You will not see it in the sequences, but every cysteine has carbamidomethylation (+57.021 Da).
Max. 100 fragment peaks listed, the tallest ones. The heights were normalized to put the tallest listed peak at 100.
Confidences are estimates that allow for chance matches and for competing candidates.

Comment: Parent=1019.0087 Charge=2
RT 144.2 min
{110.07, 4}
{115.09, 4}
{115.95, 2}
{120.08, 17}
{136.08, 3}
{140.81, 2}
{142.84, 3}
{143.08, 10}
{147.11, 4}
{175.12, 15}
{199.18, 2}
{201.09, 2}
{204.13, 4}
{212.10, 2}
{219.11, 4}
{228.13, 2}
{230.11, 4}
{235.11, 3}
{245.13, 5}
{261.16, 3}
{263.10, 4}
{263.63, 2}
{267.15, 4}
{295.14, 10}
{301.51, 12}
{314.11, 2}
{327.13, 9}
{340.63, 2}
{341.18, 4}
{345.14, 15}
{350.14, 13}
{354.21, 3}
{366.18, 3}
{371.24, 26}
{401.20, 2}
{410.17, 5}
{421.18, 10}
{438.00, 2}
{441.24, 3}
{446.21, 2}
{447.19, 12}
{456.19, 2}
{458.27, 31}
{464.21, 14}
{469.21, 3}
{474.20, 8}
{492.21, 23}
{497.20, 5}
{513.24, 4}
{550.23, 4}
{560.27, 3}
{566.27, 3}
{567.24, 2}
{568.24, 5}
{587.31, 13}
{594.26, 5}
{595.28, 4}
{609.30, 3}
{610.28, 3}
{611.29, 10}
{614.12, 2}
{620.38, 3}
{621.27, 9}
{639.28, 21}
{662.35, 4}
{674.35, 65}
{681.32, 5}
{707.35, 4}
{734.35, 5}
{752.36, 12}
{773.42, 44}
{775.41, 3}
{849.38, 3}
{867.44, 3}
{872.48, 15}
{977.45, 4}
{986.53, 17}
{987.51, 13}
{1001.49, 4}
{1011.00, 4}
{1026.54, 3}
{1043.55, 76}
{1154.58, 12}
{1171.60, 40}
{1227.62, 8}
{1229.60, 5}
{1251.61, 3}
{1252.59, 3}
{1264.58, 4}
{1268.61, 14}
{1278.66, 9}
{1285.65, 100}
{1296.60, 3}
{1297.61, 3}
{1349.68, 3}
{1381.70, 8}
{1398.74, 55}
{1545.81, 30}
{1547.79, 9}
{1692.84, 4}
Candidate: AASDFFLNQGNVVSESPVR - 99%
PTMs: none
Calculated monoisotopic mass: 2035.9963 Da
Explained intensity: 78%
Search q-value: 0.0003
Measured neutral mass: 2036.003 Da
Residues the ladder does not order: P17-V18
What each peak is: 175.12 (y1); 371.24 (y3); 458.27 (y4); 587.31 (y5); 674.35 (y6); 773.42 (y7); 872.48 (y8); 986.53 (y9); 1043.55 (y10); 1171.60 (y11); 1285.65 (y12); 1398.74 (y13); 1545.81 (y14); 143.08 (b2); 230.11 (b3); 345.14 (b4); 492.21 (b5); 639.28 (b6); 752.36 (b7); 1264.58 (b12); 354.21 (y3-NH3); 441.24 (y4-NH3); 1154.58 (y11-NH3); 1268.61 (y12-NH3); 1381.70 (y13-NH3); 212.10 (b3-H2O); 327.13 (b4-H2O); 474.20 (b5-H2O); 621.27 (b6-H2O); 734.35 (b7-H2O); 849.38 (b8-NH3); 977.45 (b9-NH3); 115.09 (a2); 464.21 (a5); 611.29 (a6); 228.13 (LN internal); 235.11 (DF-CO internal); 261.16 (FL internal); 263.10 (DF internal); 267.15 (FF-CO internal); 295.14 (FF internal); 350.14 (SDF internal); 410.17 (DFF internal); 421.18 (ASDF internal); 497.20 (SDFF internal); 120.08 (immonium F)

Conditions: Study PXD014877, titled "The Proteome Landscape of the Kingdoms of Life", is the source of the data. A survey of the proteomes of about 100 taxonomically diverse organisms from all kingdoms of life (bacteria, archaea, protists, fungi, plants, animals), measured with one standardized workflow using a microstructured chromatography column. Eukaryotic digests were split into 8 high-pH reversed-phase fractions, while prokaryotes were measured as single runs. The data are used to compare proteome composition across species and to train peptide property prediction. Conditions of this sample: organism: Gallus gallus; fraction: high-pH fraction 7. Protease for the digest: trypsin. Fragmentation was carried out by HCD, with Q Exactive as the instrument.